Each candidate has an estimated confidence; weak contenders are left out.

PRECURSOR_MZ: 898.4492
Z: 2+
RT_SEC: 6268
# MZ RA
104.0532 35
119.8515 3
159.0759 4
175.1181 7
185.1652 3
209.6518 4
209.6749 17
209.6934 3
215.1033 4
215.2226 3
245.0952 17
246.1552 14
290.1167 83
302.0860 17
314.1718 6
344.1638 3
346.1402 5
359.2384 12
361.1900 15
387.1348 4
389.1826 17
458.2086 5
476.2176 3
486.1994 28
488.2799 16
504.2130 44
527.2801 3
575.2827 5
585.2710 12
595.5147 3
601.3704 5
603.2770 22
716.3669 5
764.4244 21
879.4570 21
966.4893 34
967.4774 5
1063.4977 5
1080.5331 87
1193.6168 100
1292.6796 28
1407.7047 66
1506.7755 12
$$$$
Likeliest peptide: TGMVDVLNSDYIELAR
Reliability: confident, 99%
Also possible: none found
Modifications: none | Calculated mass: 1794.8822 Da | Mass error: +0.9 ppm | Measured neutral mass: 1794.884 Da | Order not shown by the fragments: T1-G2
Peak labels:
175.12 → y1
246.16 → y2
359.24 → y3
488.28 → y4
601.37 → y5
764.42 → y6
879.46 → y7
966.49 → y8
1080.53 → y9
1193.62 → y10
1292.68 → y11
1407.70 → y12
1506.78 → y13
159.08 → b2
290.12 → b3
389.18 → b4
504.21 → b5
603.28 → b6
716.37 → b7
1063.50 → y9-NH3
486.20 → b5-H2O
585.27 → b6-H2O
361.19 → a4
476.22 → a5
575.28 → a6
215.10 → int. VD
314.17 → int. VDV
346.14 → int. MVD
104.05 → Imm-M

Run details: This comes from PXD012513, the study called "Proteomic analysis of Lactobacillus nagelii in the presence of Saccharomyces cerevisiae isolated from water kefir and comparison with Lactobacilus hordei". Sample details: organism: Liquorilactobacillus hordei; strain: TMW 1.1822; material: whole culture cells; treatment: none (single culture); time: 10 hour; medium: water kefir medium. enzyme=trypsin. Which instrument and fragmentation? Q Exactive HF and HCD.